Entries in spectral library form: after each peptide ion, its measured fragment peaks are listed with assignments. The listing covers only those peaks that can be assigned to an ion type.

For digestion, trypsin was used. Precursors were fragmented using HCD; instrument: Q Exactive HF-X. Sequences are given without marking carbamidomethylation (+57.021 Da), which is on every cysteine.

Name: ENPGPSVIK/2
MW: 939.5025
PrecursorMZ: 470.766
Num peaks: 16
102.057 20 a(1)
129.104 61 y(1)-18
130.088 16 y(1)-17
147.115 35 y(1)
155.084 12 internal-PG
216.101 11 a(2)
226.085 48 b(2)-18
227.068 9 b(2)-17
244.096 19 b(2)
260.200 13 y(2)
349.220 98 y(7)^2+
438.241 16 internal-PGPSV
543.358 29 y(5)
551.328 13 internal-PGPSVI
600.384 31 y(6)
697.434 100 y(7)
ID confidence: 98%

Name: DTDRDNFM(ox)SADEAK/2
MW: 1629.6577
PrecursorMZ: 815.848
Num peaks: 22
102.056 6 immonium E
129.104 12 y(1)-18
130.088 7 y(1)-17
147.115 16 y(1)
218.153 23 y(2)
329.186 8 y(3)-18
347.197 9 y(3)
444.215 5 y(4)-18
603.246 5 b(5)
620.294 6 y(6)
650.293 5 y(11)^2+
726.336 5 y(13)-64^2+
726.833 6 y(13)-64^2+ isotope
758.336 13 y(13)^2+
783.848 100 precursor-64^2+
806.844 8 precursor-18^2+
807.334 11 precursor-17^2+
864.360 5 b(7)
1011.391 5 b(8)
1284.494 7 b(11)
1413.546 7 b(12)
1484.577 5 b(13)
ID confidence: 99%

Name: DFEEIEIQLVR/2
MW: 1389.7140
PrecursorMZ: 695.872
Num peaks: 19
102.057 11 immonium E
120.083 41 immonium F
175.121 24 y(1)
235.111 100 a(2)
243.137 10 internal-EI
259.095 24 internal-EE
263.106 51 b(2)
274.191 13 y(2)
277.122 11 internal-FE
387.277 14 y(3)
392.150 25 b(3)
515.336 25 y(4)
521.194 23 b(4)
628.426 33 y(5)
634.276 7 b(5)
757.467 74 y(6)
870.552 49 y(7)
999.596 38 y(8)
1128.638 23 y(9)
ID confidence: 99%

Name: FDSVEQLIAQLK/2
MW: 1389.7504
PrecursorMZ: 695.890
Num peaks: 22
120.083 100 immonium F
129.104 32 y(1)-18
147.115 21 y(1)
159.115 23 internal-SV-28
187.111 12 internal-SV
235.111 33 a(2)
260.200 24 y(2)
263.106 57 b(2)
332.128 46 b(3)-18
350.139 49 b(3)
371.238 12 y(3)-17
388.261 16 y(3)
431.196 16 b(4)-18
459.298 70 y(4)
572.385 41 y(5)
685.470 31 y(6)
796.501 19 y(7)-17
813.531 33 y(7)
942.573 68 y(8)
1041.647 14 y(9)
1128.677 26 y(10)
1243.701 13 y(11)
ID confidence: 99%